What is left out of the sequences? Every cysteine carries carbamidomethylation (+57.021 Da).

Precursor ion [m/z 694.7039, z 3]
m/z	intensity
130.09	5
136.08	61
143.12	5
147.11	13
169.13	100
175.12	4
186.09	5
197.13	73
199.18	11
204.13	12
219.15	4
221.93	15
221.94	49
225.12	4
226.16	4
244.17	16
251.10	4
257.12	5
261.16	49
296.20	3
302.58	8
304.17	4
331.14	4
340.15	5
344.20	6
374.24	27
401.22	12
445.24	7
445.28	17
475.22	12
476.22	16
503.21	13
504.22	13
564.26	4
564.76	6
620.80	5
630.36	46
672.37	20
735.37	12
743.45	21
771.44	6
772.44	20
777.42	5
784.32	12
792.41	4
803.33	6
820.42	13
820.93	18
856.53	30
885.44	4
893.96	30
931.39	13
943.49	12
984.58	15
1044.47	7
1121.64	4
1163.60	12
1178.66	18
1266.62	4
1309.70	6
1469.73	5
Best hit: VPVFGICMGHQLLGQALGGK 99%
PTMs: only the fixed ones; Chemical formula: C93H152N26O24S2; Monoisotopic mass: 2081.0914 Da; Precursor mass error: -0.7 ppm; Matched intensity: 60%; Backbone bonds with an ion: 16 of 19; Protein match: Carbamoyl phosphate synthase small chain, chloroplastic (KK1_008593, A0A151TQT1); Taxon: Cajanus cajan; Stretches of unproven order: V1-P2, G5-I6, G14-Q15
What each peak is:
130.09  y1-NH3
147.11  y1
169.13  a2
186.09  int GQ
197.13  b2
204.13  y2
257.12  int GQA
261.16  y3
296.20  b3
304.17  int VFG
331.14  int GIC
344.20  int PVF
374.24  y4
401.22  int PVFG
445.28  y5
630.36  y7
735.37  y14++
743.45  y8
820.42  y16++
820.93  y16++ M+1
856.53  y9
885.44  y17-NH3++
893.96  y17++
943.49  y18++
984.58  y10
1121.64  y11
1178.66  y12
1309.70  y13
1469.73  y14

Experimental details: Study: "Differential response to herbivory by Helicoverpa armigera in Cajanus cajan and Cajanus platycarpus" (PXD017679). Origin (species): Cajanus cajan. Experimental condition: material: leaf. Protease: trypsin. Acquisition instrument: Q Exactive HF.